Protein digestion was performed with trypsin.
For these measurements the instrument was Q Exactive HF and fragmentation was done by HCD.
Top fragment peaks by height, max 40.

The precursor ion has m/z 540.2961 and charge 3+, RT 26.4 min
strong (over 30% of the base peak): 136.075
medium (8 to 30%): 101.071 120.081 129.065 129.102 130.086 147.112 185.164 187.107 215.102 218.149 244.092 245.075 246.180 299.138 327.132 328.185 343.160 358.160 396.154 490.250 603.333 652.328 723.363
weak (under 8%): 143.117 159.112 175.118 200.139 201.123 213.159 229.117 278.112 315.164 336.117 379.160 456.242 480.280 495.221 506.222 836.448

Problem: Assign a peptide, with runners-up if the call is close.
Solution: GADVIVDLIAGDYVAK (90%)

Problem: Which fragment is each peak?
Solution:
101.071,a2
129.065,b2
129.102,y1-H2O
130.086,y1-NH3
136.075,imm Y
147.112,y1
159.112,y3 2+
185.164,internal-VI-CO
187.107,internal-DV-CO
200.139,y2-H2O
201.123,y2-NH3
213.159,internal-VI
215.102,internal-DV
218.149,y2
229.117,internal-DL
244.092,b3
315.164,a4
328.185,internal-DVI
336.117,internal-GDY
343.160,b4
456.242,b5
480.280,y4
652.328,y6
723.363,y7
836.448,y8

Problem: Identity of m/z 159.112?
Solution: The peak at m/z 159.112 is the ion y3 2+, which here means the last 3 residues (VAK), charge 2+.

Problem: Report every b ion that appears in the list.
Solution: b2, b3, b4 and b5.